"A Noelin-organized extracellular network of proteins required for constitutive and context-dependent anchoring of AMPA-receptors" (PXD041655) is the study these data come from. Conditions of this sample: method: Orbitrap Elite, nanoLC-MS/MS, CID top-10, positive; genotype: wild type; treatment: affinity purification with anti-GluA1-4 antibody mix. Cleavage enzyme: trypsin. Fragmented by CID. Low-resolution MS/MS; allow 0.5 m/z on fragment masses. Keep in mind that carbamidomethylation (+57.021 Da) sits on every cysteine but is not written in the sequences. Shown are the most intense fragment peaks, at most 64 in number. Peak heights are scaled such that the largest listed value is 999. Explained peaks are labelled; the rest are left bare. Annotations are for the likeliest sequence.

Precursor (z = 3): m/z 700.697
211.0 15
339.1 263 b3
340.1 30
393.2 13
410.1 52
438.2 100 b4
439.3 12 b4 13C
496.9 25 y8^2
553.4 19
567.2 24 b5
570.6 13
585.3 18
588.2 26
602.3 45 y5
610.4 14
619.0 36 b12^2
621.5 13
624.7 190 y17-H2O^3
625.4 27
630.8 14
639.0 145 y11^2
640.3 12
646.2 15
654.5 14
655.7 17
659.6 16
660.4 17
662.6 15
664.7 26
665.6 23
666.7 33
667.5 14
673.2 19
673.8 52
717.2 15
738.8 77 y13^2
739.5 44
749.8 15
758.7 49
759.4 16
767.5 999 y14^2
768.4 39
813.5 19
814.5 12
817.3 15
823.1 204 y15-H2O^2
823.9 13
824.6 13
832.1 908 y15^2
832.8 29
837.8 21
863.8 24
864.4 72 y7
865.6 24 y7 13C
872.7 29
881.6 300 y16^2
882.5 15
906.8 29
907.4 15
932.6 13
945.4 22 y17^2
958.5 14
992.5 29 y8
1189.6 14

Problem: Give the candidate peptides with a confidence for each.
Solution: [Gln->pyro-Glu]-QVQVEGLSGNIKFDQNGKR
Est. probability: 99%

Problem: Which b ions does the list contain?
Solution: b3, b4, b5 and b12.